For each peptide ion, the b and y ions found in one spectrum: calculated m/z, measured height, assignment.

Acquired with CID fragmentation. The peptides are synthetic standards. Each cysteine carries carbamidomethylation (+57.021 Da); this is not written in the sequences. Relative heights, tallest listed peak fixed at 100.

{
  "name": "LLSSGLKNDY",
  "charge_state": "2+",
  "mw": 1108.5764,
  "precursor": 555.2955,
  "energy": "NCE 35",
  "masses": [182.081, 227.175, 297.108, 314.207, 401.239, 411.151, 442.211, 458.261, 464.759, 498.753, 539.246, 571.345, 652.330, 699.440, 709.352, 796.384, 813.483, 883.416, 928.510, 996.500],
  "heights": [7, 26, 4, 7, 1, 3, 5, 3, 23, 2, 11, 5, 8, 4, 15, 15, 5, 100, 20, 3],
  "ann": ["y1", "b2", "y2", "b3", "b4", "y3", "y8++", "b5", "b9++", "y9++", "y4", "b6", "y5", "b7", "y6", "y7", "b8", "y8", "b9", "y9"]
}

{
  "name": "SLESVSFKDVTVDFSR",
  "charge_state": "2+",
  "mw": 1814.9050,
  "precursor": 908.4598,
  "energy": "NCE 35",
  "masses": [262.151, 330.166, 409.219, 417.198, 497.248, 516.266, 524.246, 533.780, 546.782, 597.306, 603.298, 607.314, 623.315, 646.840, 650.830, 700.364, 704.354, 724.362, 743.880, 750.367, 777.888, 808.402, 821.404, 823.431, 864.944, 878.462, 938.458, 993.489, 1066.553, 1092.557, 1193.605, 1213.621, 1292.673, 1300.653, 1399.722, 1407.700, 1486.754, 1554.769, 1615.796, 1641.801],
  "heights": [2, 5, 39, 6, 4, 4, 24, 8, 3, 3, 7, 6, 12, 3, 17, 15, 5, 44, 73, 5, 11, 45, 4, 47, 10, 13, 89, 33, 58, 20, 8, 46, 9, 100, 7, 35, 7, 2, 3, 3],
  "ann": ["y2", "b3", "y3", "b4", "b9++", "b5", "y4", "y9++", "b10++", "b11++", "b6", "y10++", "y5", "b12++", "y11++", "y12++", "b13++", "y6", "y13++", "b7", "b14++", "y14++", "b15++", "y7", "y15++", "b8", "y8", "b9", "y9", "b10", "b11", "y10", "b12", "y11", "y12", "b13", "y13", "b14", "y14", "b15"]
}

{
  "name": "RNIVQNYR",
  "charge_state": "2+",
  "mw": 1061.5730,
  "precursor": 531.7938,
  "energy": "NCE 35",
  "masses": [175.119, 271.151, 338.182, 384.235, 452.225, 483.304, 580.284, 611.362, 679.352, 725.405, 792.436, 888.469, 906.479],
  "heights": [39, 17, 17, 28, 11, 78, 22, 67, 44, 78, 50, 50, 100],
  "ann": ["y1", "b2", "y2", "b3", "y3", "b4", "y4", "b5", "y5", "b6", "y6", "b7", "y7"]
}

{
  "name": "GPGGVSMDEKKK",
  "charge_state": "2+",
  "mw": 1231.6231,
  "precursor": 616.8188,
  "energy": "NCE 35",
  "masses": [269.124, 275.208, 368.193, 403.303, 455.225, 511.271, 532.345, 539.782, 543.766, 586.265, 588.308, 647.372, 701.292, 778.413, 830.335, 865.445, 958.430, 1021.535, 1078.556, 1086.525],
  "heights": [8, 8, 11, 8, 11, 16, 29, 16, 21, 5, 16, 11, 16, 18, 11, 100, 16, 13, 13, 39],
  "ann": ["b4", "y2", "b5", "y3", "b6", "y9++", "y4", "y10++", "b11++", "b7", "y11++", "y5", "b8", "y6", "b9", "y7", "b10", "y9", "y10", "b11"]
}

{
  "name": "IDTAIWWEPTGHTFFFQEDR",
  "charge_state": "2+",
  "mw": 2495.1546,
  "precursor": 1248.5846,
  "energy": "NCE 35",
  "masses": [401.203, 514.287, 547.247, 642.294, 694.315, 700.366, 741.344, 754.862, 841.384, 886.446, 898.905, 901.930, 988.452, 991.945, 1015.488, 1039.494, 1048.487, 1084.005, 1089.500, 1134.529, 1192.043, 1213.589, 1226.559, 1283.580, 1384.628, 1407.669, 1481.681, 1508.717, 1610.723, 1655.785, 1796.803, 1802.854, 1949.922, 1982.882],
  "heights": [1, 2, 3, 1, 7, 3, 6, 2, 12, 9, 5, 4, 10, 33, 9, 2, 10, 3, 15, 39, 4, 2, 10, 9, 4, 5, 100, 5, 34, 5, 22, 4, 2, 12],
  "ann": ["b4", "b5", "y4", "y10++", "y5", "b6", "y12++", "b13++", "y6", "b7", "y14++", "b15++", "y7", "y15++", "b8", "b17++", "y16++", "y17++", "y8", "y18++", "y19++", "b10", "y9", "y10", "y11", "b12", "y12", "b13", "y13", "b14", "y14", "b15", "b16", "y15"]
}

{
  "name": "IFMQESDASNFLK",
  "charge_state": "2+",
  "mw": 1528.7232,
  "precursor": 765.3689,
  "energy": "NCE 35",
  "masses": [260.197, 261.160, 392.200, 397.706, 407.265, 520.259, 521.308, 569.772, 608.340, 635.293, 649.301, 679.377, 708.827, 736.333, 794.404, 851.360, 881.436, 922.398, 1009.430, 1010.479, 1123.472, 1138.537, 1269.578, 1270.541, 1383.625, 1416.646],
  "heights": [10, 16, 9, 1, 16, 10, 29, 5, 35, 100, 30, 24, 28, 13, 30, 15, 77, 15, 16, 79, 9, 43, 55, 25, 14, 3],
  "ann": ["y2", "b2", "b3", "y7++", "y3", "b4", "y4", "y10++", "y5", "y11++", "b5", "y6", "y12++", "b6", "y7", "b7", "y8", "b8", "b9", "y9", "b10", "y10", "y11", "b11", "b12", "y12"]
}

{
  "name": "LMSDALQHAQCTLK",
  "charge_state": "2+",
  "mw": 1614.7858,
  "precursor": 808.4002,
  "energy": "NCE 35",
  "masses": [245.132, 260.197, 332.164, 361.245, 429.219, 447.191, 484.237, 493.248, 518.228, 521.275, 548.266, 549.790, 585.308, 628.282, 631.312, 642.822, 649.334, 678.805, 686.338, 720.371, 735.347, 751.858, 759.371, 857.430, 896.429, 967.467, 985.488, 1095.525, 1098.572, 1169.609, 1255.556, 1284.636, 1356.604, 1371.669, 1469.688],
  "heights": [2, 2, 2, 7, 5, 8, 6, 4, 8, 20, 4, 2, 34, 4, 14, 14, 27, 6, 81, 51, 6, 24, 13, 100, 32, 38, 54, 34, 38, 19, 8, 6, 9, 16, 15],
  "ann": ["b2", "y2", "b3", "y3", "y7++", "b4", "b9++", "y8++", "b5", "y4", "b10++", "y9++", "y10++", "b11++", "b6", "y11++", "y5", "b12++", "y12++", "y6", "b13++", "y13++", "b7", "y7", "b8", "b9", "y8", "b10", "y9", "y10", "b11", "y11", "b12", "y12", "b13"]
}

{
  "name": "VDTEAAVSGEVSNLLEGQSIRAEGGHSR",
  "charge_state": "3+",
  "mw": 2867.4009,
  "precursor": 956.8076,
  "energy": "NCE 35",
  "masses": [399.210, 513.253, 516.230, 535.279, 587.267, 627.819, 642.295, 686.336, 692.340, 713.333, 748.882, 773.368, 805.424, 830.389, 862.445, 905.961, 982.518, 1020.017, 1048.528, 1058.500, 1069.550, 1092.044, 1114.064, 1141.578, 1145.532, 1177.096, 1178.585, 1207.096, 1277.136, 1327.660],
  "heights": [1, 2, 1, 3, 7, 4, 2, 6, 4, 1, 1, 4, 3, 2, 11, 19, 2, 11, 57, 3, 2, 100, 2, 38, 1, 29, 23, 2, 4, 2],
  "ann": ["y3", "y5", "b5", "y10++", "b6", "y12++", "y6", "b7", "y13++", "y7", "y14++", "b8", "y15++", "b9", "y16++", "y17++", "y9", "y19++", "y20++", "b11", "y10", "y21++", "b22++", "y22++", "b12", "y23++", "b23++", "b24++", "y25++", "y26++"]
}

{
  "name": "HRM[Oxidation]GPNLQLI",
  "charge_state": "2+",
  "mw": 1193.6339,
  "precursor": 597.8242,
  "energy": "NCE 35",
  "masses": [245.186, 294.167, 355.164, 373.245, 411.706, 441.203, 475.735, 486.329, 498.224, 529.295, 532.277, 709.320, 822.404, 901.481, 950.463, 1057.582],
  "heights": [2, 4, 4, 2, 5, 1, 49, 3, 2, 1, 100, 2, 6, 2, 2, 2],
  "ann": ["y2", "b2", "b6++", "y3", "b7++", "b3", "b8++", "y4", "b4", "y9++", "b9++", "b6", "b7", "y8", "b8", "y9"]
}

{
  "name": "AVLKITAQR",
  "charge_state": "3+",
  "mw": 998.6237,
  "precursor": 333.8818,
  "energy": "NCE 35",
  "masses": [171.113, 358.724, 415.266, 464.801],
  "heights": [10, 3, 100, 3],
  "ann": ["b2", "y6++", "y7++", "y8++"]
}

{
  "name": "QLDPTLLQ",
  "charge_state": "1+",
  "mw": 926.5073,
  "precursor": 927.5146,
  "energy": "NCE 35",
  "masses": [373.245, 555.277, 571.345, 668.361, 686.372, 781.445],
  "heights": [1, 3, 34, 38, 12, 100],
  "ann": ["y3", "b5", "y5", "b6", "y6", "b7"]
}

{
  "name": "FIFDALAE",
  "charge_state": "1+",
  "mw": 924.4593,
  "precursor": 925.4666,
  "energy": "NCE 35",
  "masses": [332.182, 403.219, 408.228, 518.246, 523.255, 594.292, 665.314, 707.376, 778.413],
  "heights": [5, 4, 1, 7, 7, 26, 23, 73, 100],
  "ann": ["y3", "y4", "b3", "y5", "b4", "b5", "y6", "b6", "b7"]
}